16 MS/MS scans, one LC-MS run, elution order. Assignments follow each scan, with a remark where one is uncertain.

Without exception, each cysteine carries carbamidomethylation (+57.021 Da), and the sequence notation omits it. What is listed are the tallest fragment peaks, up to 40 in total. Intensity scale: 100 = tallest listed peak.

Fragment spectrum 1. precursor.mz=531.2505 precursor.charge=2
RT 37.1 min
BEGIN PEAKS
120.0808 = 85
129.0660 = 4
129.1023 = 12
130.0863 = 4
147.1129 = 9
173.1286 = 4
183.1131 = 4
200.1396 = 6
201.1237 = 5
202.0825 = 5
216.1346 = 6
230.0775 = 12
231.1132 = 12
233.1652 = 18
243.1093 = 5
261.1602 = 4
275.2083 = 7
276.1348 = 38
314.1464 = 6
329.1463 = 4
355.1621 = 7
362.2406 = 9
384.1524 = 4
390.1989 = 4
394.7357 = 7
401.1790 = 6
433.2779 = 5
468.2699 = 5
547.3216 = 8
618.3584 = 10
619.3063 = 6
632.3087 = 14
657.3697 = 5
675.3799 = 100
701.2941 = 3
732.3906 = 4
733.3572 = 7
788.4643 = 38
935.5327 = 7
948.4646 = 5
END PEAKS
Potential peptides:
- NDVTPEQMK (high)
Molecular formula: C43H72N12O17S
Calculated mass: 1060.4859 Da
Precursor mass error: +0.5 ppm
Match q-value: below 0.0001
Fragment ions: 129.1023 = y1-H2O+, 130.0863 = y1-NH3+, 147.1129 = y1+, 202.0825 = a2+, 230.0775 = b2+, 329.1463 = b3+, 632.3087 = y5+, 733.3572 = y6+

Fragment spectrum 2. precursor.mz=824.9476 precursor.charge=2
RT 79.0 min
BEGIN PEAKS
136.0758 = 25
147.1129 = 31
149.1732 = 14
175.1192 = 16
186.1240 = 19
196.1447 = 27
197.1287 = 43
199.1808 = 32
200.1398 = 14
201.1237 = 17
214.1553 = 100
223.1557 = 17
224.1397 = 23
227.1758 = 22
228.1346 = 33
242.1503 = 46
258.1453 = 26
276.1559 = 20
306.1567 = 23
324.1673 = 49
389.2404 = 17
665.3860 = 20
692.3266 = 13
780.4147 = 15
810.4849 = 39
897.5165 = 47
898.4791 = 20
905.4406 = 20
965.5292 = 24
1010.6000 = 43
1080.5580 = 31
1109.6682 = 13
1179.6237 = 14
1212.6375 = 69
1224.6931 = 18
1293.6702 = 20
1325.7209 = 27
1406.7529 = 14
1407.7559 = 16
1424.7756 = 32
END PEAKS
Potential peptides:
- QIINVDGKDYLLEK via the M+1 peak (high)
Molecular formula: C74H122N18O24
Calculated mass: 1646.8879 Da
Fragment ions: 136.0758 = imm Y, 147.1129 = y1+, 214.1553 = a2+, 224.1397 = b2-H2O+, 242.1503 = b2+, 258.1453 = y2-H2O+, 276.1559 = y2+, 389.2404 = y3+, 665.3860 = y5+, 780.4147 = y6+, 965.5292 = y8+, 1080.5580 = y9+, 1179.6237 = y10+, 1293.6702 = y11+, 1406.7529 = y12+, 1407.7559 = y12+ 13C

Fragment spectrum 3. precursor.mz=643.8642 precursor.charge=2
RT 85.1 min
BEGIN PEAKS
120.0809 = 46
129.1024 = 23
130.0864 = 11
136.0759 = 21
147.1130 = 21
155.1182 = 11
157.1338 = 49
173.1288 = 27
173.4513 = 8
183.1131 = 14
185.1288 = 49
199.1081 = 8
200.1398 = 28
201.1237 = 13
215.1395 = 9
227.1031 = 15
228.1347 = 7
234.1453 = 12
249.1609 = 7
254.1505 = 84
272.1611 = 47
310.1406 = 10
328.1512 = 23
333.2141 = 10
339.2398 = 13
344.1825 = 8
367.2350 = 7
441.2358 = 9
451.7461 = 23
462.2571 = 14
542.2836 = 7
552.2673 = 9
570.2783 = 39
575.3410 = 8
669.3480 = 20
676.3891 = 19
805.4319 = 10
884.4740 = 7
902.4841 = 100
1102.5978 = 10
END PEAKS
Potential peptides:
- ALSIPETLEVSK (very high)
Molecular formula: C57H99N13O20
Calculated mass: 1285.7129 Da
Precursor mass error: +0.7 ppm
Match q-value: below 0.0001
Fragment ions: 129.1024 = y1-H2O+, 130.0864 = y1-NH3+, 147.1130 = y1+, 157.1338 = a2+, 173.1288 = LS-CO internal, 183.1131 = LS-H2O internal, 185.1288 = b2+, 199.1081 = PE-CO internal, 201.1237 = LS internal, 215.1395 = TL internal, 227.1031 = PE internal, 234.1453 = y2+, 254.1505 = b3-H2O+, 272.1611 = b3+, 310.1406 = PET-H2O internal, 328.1512 = PET internal, 333.2141 = y3+, 344.1825 = ETL internal, 367.2350 = b4-H2O+, 441.2358 = IPET internal, 451.7461 = y8++, 462.2571 = y4+, 570.2783 = PETLE internal, 575.3410 = y5+, 669.3480 = PETLEV internal, 676.3891 = y6+, 805.4319 = y7+, 884.4740 = y8-H2O+, 902.4841 = y8+, 1102.5978 = y10+

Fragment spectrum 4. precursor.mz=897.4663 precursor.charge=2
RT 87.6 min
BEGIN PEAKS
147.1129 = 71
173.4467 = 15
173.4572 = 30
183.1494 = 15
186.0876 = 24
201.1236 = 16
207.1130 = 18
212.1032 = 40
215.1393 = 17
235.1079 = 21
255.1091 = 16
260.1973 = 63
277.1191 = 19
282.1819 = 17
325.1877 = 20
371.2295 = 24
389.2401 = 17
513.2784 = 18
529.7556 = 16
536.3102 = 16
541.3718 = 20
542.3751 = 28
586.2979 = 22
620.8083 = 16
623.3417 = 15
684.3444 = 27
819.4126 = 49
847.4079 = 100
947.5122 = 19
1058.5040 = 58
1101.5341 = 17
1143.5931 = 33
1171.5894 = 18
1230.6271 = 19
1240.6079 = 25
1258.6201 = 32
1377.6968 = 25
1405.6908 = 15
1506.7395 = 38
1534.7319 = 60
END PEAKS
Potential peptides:
- DRLQGNYPNLSFEIK (very high)
Molecular formula: C80H124N22O25
Calculated mass: 1792.9108 Da
Precursor mass error: +4.0 ppm
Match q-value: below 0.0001
Fragment ions: 147.1129 = y1+, 186.0876 = QG internal, 201.1236 = LS internal, 207.1130 = SF-CO internal, 212.1032 = PN internal, 235.1079 = SF internal, 255.1091 = b2-NH3+, 260.1973 = y2+, 277.1191 = FE internal, 325.1877 = PNL internal, 371.2295 = y3-H2O+, 389.2401 = y3+, 513.2784 = b4+, 529.7556 = b9++, 536.3102 = y4+, 586.2979 = b10++, 620.8083 = b11-H2O++, 623.3417 = y5+, 684.3444 = b6+, 819.4126 = a7+, 847.4079 = b7+, 1058.5040 = b9+, 1143.5931 = a10+, 1171.5894 = b10+, 1230.6271 = a11+, 1240.6079 = b11-H2O+, 1258.6201 = b11+, 1377.6968 = a12+, 1405.6908 = b12+, 1506.7395 = a13+, 1534.7319 = b13+

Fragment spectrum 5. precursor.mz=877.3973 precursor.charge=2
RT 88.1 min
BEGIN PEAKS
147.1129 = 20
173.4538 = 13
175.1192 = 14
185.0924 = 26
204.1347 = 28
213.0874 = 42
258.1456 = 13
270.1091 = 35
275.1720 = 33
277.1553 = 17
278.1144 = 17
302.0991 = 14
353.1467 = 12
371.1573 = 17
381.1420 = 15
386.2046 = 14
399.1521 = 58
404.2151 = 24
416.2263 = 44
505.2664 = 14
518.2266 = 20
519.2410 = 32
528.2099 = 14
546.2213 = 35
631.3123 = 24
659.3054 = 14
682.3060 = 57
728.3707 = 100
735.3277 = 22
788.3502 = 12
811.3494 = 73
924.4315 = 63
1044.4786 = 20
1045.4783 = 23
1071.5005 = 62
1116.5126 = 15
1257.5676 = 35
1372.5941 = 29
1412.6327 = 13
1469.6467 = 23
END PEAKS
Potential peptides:
- NGLPDGEFIEYDEAGK (very high)
Molecular formula: C77H112N18O29
Calculated mass: 1752.7843 Da
Precursor mass error: -2.4 ppm
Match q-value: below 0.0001
Fragment ions: 147.1129 = y1+, 185.0924 = PD-CO internal, 204.1347 = y2+, 213.0874 = PD internal, 258.1456 = y3-NH3+, 270.1091 = PDG internal, 275.1720 = y3+, 302.0991 = DGE internal, 386.2046 = y4-H2O+, 399.1521 = PDGE internal, 404.2151 = y4+, 519.2410 = y5+, 546.2213 = PDGEF internal, 659.3054 = PDGEFI internal, 682.3060 = y6+, 735.3277 = y13++, 811.3494 = y7+, 924.4315 = y8+, 1071.5005 = y9+, 1257.5676 = y11+, 1372.5941 = y12+, 1469.6467 = y13+

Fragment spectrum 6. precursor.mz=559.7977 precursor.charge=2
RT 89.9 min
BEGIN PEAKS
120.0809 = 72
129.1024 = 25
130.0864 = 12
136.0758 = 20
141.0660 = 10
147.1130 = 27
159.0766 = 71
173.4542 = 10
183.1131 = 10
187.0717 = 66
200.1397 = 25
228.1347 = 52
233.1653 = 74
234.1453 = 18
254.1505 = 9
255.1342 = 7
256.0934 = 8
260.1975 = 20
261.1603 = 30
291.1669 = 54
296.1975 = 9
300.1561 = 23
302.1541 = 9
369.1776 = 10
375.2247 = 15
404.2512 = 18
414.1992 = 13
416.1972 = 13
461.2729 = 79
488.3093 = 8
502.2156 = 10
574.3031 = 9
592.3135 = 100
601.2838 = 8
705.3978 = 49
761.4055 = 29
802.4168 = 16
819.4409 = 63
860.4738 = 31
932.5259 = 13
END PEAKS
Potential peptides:
- DALNIMGLGSK (very high)
Molecular formula: C47H83N13O16S
Calculated mass: 1117.5801 Da
Precursor mass error: +0.6 ppm
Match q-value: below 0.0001
Fragment ions: 129.1024 = y1-H2O+, 130.0864 = y1-NH3+, 147.1130 = y1+, 159.0766 = a2+, 187.0717 = b2+, 200.1397 = LN-CO internal, 228.1347 = LN internal, 234.1453 = y2+, 291.1669 = y3+, 300.1561 = b3+, 302.1541 = IMG internal, 404.2512 = y4+, 414.1992 = b4+, 416.1972 = NIMG internal, 461.2729 = y5+, 574.3031 = y6-H2O+, 592.3135 = y6+, 705.3978 = y7+, 802.4168 = y8-NH3+, 819.4409 = y8+, 932.5259 = y9+

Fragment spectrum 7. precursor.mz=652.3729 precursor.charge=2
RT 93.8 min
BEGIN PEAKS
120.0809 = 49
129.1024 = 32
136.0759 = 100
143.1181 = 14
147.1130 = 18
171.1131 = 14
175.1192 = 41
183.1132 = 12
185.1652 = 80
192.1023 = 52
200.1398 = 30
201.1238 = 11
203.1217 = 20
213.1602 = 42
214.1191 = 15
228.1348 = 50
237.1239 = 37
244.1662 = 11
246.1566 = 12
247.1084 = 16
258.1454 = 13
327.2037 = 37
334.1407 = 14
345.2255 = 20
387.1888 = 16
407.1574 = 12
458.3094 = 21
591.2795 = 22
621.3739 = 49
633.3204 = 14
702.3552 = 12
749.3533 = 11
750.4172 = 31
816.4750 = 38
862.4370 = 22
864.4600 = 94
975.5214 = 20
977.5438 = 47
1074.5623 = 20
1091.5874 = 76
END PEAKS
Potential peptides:
- VLNLNEYIVAR (very high)
Molecular formula: C59H98N16O17
Calculated mass: 1302.7296 Da
Precursor mass error: +1.3 ppm
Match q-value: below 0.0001
Fragment ions: 136.0759 = imm Y, 143.1181 = VA-CO internal, 171.1131 = VA internal, 175.1192 = y1+, 185.1652 = a2+, 200.1398 = LN-CO internal, 213.1602 = b2+, 228.1348 = LN internal, 246.1566 = y2+, 327.2037 = b3+, 345.2255 = y3+, 407.1574 = NEY internal, 458.3094 = y4+, 621.3739 = y5+, 750.4172 = y6+, 864.4600 = y7+, 977.5438 = y8+, 1074.5623 = y9-NH3+, 1091.5874 = y9+

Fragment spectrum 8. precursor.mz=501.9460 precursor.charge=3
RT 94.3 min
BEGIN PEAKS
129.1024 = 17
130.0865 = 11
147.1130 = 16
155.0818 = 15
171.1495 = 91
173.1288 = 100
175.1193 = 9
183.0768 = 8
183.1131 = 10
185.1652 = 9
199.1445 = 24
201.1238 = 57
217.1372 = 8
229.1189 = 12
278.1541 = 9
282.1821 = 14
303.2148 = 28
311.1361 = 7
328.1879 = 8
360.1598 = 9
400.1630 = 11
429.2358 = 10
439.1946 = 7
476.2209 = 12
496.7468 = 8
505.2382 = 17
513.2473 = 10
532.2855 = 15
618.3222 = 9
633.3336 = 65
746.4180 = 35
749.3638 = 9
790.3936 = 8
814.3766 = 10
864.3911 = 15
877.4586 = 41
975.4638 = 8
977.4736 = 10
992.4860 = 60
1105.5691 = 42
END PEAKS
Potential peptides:
- VVTVIDMITNDRK (very high)
Molecular formula: C64H114N18O21S
Calculated mass: 1502.8127 Da
Precursor mass error: +2.3 ppm
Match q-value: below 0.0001
Fragment ions: 129.1024 = y1-H2O+, 130.0865 = y1-NH3+, 147.1130 = y1+, 171.1495 = a2+, 173.1288 = VT-CO internal, 183.1131 = VT-H2O internal, 199.1445 = b2+, 201.1238 = VT internal, 229.1189 = ID internal, 282.1821 = b3-H2O+, 303.2148 = y2+, 328.1879 = VID internal, 360.1598 = IDM internal, 429.2358 = TVID internal, 496.7468 = y8++, 532.2855 = y4+, 633.3336 = y5+, 746.4180 = y6+, 877.4586 = y7+, 975.4638 = y8-NH3+, 992.4860 = y8+, 1105.5691 = y9+

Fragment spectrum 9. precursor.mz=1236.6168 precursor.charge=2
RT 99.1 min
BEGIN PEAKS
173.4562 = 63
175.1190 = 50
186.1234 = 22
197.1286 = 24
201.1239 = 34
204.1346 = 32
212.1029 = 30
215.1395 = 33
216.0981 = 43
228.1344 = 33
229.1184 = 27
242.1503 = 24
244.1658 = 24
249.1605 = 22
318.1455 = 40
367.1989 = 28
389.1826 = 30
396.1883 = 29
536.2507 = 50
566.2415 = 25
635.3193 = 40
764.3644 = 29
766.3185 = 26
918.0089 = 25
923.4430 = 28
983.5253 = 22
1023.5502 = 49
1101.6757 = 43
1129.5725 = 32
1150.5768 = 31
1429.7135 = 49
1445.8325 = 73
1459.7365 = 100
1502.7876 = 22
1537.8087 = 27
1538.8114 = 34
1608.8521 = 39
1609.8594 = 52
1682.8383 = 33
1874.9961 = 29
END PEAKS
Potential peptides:
- MYRDAEPTQSVLTITSNVVYGK (low)
Fragment ions: 186.1234 = y2-H2O+, 204.1346 = y2+, 367.1989 = y3+, 566.2415 = b4+, 766.3185 = b6+

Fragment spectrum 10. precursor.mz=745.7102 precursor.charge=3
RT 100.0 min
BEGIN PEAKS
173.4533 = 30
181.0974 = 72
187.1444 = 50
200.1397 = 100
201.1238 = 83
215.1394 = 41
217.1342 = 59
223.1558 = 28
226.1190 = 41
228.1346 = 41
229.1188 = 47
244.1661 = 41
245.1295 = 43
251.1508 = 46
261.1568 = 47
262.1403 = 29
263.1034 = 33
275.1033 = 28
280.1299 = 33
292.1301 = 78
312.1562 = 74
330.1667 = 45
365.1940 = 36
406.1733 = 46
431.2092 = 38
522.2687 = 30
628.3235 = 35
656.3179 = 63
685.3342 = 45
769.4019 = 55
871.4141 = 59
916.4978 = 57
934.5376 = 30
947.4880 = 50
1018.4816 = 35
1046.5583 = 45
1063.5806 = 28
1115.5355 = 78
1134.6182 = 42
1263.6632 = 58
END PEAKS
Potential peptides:
- YQNLHILTHPFWYNFNK (very high)
Molecular formula: C109H147N27O25
Calculated mass: 2234.1061 Da
Precursor mass error: +1.2 ppm
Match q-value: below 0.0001
Fragment ions: 261.1568 = y2+, 275.1033 = b2-NH3+, 292.1301 = b2+, 365.1940 = NLH internal, 406.1733 = b3+, 431.2092 = PFW internal, 522.2687 = y4+, 628.3235 = a5+, 656.3179 = b5+, 685.3342 = y5+, 769.4019 = b6+, 871.4141 = y6+, 1018.4816 = y7+, 1115.5355 = y8+

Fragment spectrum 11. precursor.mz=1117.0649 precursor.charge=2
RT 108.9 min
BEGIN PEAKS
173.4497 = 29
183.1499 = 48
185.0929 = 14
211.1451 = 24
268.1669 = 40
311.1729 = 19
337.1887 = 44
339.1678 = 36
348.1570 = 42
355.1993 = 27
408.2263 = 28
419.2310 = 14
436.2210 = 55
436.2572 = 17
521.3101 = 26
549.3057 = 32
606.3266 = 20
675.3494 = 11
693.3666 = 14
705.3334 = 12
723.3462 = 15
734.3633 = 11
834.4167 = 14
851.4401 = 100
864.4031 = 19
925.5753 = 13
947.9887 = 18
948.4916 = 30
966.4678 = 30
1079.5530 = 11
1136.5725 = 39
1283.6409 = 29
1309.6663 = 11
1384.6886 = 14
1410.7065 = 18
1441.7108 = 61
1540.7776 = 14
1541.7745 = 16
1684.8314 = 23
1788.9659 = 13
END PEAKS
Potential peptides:
- [Gln->pyro-Glu]-QNLPLGSVGTFGIDGTFRQDK (very high)
Molecular formula: C99H153N27O32
Calculated mass: 2232.1175 Da
Precursor mass error: -1.0 ppm
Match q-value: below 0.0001
Fragment ions: 183.1499 = LP-CO internal, 211.1451 = LP internal, 268.1669 = PLG internal, 311.1729 = a3+, 339.1678 = b3+, 355.1993 = PLGS internal, 408.2263 = a4+, 419.2310 = TFGI internal, 436.2210 = b4+, 521.3101 = a5+, 549.3057 = b5+, 606.3266 = b6+, 675.3494 = b7-H2O+, 834.4167 = y7-NH3+, 851.4401 = y7+, 947.9887 = y18++, 948.4916 = y18++ 13C, 966.4678 = y8+, 1079.5530 = y9+, 1136.5725 = y10+, 1283.6409 = y11+, 1384.6886 = y12+, 1441.7108 = y13+, 1540.7776 = b16+, 1541.7745 = b16+ 13C, 1684.8314 = y16+

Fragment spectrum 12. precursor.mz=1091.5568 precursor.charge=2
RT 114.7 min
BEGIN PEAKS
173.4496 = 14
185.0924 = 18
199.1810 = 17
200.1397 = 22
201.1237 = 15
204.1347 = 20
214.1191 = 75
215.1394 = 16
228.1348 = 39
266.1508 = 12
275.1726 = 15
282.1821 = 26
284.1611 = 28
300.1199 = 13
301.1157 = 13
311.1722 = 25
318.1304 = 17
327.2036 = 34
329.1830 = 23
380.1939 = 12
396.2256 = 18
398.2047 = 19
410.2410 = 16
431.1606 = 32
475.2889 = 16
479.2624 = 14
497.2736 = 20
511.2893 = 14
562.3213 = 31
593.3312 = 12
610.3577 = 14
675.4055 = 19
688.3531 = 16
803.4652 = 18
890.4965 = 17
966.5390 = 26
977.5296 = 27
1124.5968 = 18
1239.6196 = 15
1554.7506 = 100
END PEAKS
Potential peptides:
- VNLTSLPSMDFSSGALSSLAGK (very high)
Molecular formula: C94H156N24O33S
Calculated mass: 2181.0987 Da
Precursor mass error: +0.1 ppm
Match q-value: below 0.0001
Fragment ions: 185.0924 = PS internal, 200.1397 = NL-CO internal, 201.1237 = SL internal, 204.1347 = y2+, 214.1191 = b2+, 215.1394 = LT internal, 228.1348 = NL internal, 275.1726 = y3+, 311.1722 = NLT-H2O internal, 327.2036 = b3+, 329.1830 = NLT internal, 410.2410 = b4-H2O+, 431.1606 = PSMD internal, 475.2889 = y5+, 497.2736 = b5-H2O+, 562.3213 = y6+, 610.3577 = b6-H2O+, 675.4055 = y7+, 803.4652 = y9+, 890.4965 = y10+, 977.5296 = y11+, 1124.5968 = y12+, 1239.6196 = y13+, 1554.7506 = y16+

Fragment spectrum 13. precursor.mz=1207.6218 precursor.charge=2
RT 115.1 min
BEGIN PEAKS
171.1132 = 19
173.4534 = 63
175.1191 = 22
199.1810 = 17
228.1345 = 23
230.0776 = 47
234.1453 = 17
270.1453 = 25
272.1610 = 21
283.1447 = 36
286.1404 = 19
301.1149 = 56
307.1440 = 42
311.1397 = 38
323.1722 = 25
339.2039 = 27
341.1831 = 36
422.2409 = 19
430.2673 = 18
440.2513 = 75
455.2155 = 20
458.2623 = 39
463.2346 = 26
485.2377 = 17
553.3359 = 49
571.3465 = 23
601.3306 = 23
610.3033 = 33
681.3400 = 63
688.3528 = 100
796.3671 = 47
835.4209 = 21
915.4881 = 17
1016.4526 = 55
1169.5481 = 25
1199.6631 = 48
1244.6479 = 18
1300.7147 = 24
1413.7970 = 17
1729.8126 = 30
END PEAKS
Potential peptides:
- GLTSVIIPSTVESIGYDAFGVCK via the M+1 peak (high)
Molecular formula: C108H173N25O35S
Calculated mass: 2412.2247 Da
Fragment ions: 171.1132 = b2+, 272.1610 = b3+, 286.1404 = PST internal, 307.1440 = y2+, 341.1831 = b4-H2O+, 430.2673 = a5+, 440.2513 = b5-H2O+, 458.2623 = b5+, 463.2346 = y4+, 553.3359 = b6-H2O+, 571.3465 = b6+, 610.3033 = y5+, 681.3400 = y6+, 796.3671 = y7+, 1016.4526 = y9+, 1729.8126 = y16+

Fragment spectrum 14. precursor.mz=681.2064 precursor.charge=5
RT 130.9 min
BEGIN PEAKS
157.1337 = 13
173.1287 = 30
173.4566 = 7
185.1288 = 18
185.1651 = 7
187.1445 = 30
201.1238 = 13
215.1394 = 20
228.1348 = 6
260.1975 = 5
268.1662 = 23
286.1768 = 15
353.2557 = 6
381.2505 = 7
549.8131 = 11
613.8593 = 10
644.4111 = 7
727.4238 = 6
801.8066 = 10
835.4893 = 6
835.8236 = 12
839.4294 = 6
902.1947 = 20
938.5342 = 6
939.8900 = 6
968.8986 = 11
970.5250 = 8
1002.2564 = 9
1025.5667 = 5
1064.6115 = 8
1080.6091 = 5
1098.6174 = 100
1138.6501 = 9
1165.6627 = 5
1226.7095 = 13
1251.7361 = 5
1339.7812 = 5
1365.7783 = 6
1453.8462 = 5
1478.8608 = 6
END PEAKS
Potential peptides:
- IATLVSLSLTPLRIDEIINIKPEIDRVEIK (high)
Molecular formula: C154H269N39O46
Calculated mass: 3400.9909 Da
Precursor mass error: +1.4 ppm
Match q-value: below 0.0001
Fragment ions: 157.1337 = a2+, 173.1287 = SL-CO internal, 185.1288 = b2+, 187.1445 = TL-CO internal, 201.1238 = SL internal, 215.1394 = TL internal, 228.1348 = IN internal, 260.1975 = y2+, 268.1662 = b3-H2O+, 286.1768 = b3+, 381.2505 = b4-H2O+, 549.8131 = y9++, 613.8593 = y10++, 644.4111 = y5+, 727.4238 = y12++, 801.8066 = y20+++, 835.4893 = y21+++, 835.8236 = y21+++ 13C, 902.1947 = y23+++, 939.8900 = y24+++, 968.8986 = y25+++, 1080.6091 = y9-H2O+, 1098.6174 = y9+, 1226.7095 = y10+, 1453.8462 = y12+

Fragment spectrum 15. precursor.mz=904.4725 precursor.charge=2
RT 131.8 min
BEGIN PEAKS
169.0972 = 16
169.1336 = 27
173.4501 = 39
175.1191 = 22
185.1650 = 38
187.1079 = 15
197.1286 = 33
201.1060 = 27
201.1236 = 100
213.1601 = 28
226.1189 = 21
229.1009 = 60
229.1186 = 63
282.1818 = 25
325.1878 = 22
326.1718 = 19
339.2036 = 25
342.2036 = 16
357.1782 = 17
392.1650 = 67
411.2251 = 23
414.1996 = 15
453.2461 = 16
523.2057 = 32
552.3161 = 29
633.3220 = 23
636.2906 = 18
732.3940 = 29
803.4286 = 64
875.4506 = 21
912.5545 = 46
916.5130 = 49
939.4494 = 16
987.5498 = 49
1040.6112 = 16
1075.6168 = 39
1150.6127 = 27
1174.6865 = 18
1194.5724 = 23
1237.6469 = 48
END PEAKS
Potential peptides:
- LVSVEDLINELM[Oxidation]TSTK (low)
Fragment ions: 185.1650 = a2+, 213.1601 = b2+, 282.1818 = b3-H2O+, 875.4506 = y8-CH4SO+, 939.4494 = y8+

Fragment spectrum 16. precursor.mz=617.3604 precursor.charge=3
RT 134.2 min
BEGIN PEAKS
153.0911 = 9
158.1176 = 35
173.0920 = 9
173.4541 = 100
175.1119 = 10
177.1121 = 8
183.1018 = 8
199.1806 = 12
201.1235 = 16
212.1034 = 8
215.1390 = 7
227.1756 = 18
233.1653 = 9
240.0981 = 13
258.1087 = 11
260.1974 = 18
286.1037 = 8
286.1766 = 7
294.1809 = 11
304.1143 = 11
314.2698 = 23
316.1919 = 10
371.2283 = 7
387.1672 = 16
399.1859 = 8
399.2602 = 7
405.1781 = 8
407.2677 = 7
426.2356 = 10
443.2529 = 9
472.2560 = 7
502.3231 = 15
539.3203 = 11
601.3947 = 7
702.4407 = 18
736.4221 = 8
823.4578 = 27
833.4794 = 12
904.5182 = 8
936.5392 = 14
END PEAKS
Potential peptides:
- TALLMLSAILSDTLLFK (very high)
Molecular formula: C86H148N18O24S
Calculated mass: 1849.0635 Da
Precursor mass error: -2.2 ppm
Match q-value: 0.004
Fragment ions: 173.0920 = b2+, 286.1766 = b3+, 294.1809 = y2+, 399.2602 = b4+, 407.2677 = y3+, 736.4221 = y6+, 823.4578 = y7+, 936.5392 = y8+

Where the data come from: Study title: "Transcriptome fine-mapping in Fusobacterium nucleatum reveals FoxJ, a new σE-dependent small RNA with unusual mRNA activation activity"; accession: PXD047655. The sample originates from Fusobacterium nucleatum subsp. nucleatum ATCC 23726. Recorded for this sample: strain: ATCC 23726; material: cells; genome: NZ_CP028109.1. Protein digestion was performed with trypsin. Which instrument and fragmentation? Orbitrap Fusion and HCD.